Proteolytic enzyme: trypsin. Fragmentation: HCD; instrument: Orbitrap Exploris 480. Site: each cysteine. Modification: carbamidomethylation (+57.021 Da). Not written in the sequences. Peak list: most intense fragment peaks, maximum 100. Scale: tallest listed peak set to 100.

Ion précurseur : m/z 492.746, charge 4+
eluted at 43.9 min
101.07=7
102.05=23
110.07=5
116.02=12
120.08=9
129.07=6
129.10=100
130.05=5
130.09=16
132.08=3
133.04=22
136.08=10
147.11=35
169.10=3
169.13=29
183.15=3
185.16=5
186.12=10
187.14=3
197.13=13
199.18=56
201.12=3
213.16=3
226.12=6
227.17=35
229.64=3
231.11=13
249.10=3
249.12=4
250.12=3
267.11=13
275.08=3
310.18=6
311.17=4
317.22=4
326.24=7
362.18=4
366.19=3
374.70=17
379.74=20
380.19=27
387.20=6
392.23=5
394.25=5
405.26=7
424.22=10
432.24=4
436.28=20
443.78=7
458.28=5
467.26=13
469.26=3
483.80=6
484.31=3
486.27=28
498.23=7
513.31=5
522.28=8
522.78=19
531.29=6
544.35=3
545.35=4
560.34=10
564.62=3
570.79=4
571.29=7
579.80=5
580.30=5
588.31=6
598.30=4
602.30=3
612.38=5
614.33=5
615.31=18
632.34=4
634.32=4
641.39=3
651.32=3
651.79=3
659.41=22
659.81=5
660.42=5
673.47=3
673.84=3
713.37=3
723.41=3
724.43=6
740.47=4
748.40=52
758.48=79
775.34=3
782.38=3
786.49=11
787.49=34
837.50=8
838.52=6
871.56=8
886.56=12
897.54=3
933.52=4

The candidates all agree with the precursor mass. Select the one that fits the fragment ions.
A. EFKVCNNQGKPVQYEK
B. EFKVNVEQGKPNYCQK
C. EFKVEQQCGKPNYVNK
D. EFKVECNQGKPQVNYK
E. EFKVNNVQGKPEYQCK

D - EFKVECNQGKPQVNYK.

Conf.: almost certain, 99%
Ions assigned: 129.10 [y1-H2O] | 748.40 [y6] | 147.11 [y1] | 486.27 [b4-H2O] | 102.05 [a1] | 133.04 [immonium C(cam)] | 522.78 [y9-NH3^2+] | 615.31 [b5-H2O] | 374.70 [y6^2+] | 130.09 [y1-NH3] | 467.26 [y8^2+] | 136.08 [immonium Y] | 424.22 [y3] | 120.08 [immonium F] | 101.07 [immonium Q] | 310.18 [y2] | 588.31 [y10^2+] | 387.20 [b3-H2O] | 531.29 [y9^2+] | 580.30 [y10-NH3^2+ 13C] | 659.81 [y11-NH3^2+] | 579.80 [y10-NH3^2+] | 249.12 [a2] | 634.32 [y5-NH3] | 933.52 [y8] | 775.34 [b6-H2O] | 564.62 [y14^3+] | 782.38 [y13^2+] | 366.19 [y6-NH3^2+] | 602.30 [PQVNY internal]
Another precursor seems to contribute: IIVVKDAVK (2+, m/z 492.83): 227.17 [b2] | 317.22 [y3] | 326.24 [b3] | 432.24 [y4] | 560.34 [y5] | 659.41 [y6] | 758.48 [y7] | 871.56 [y8]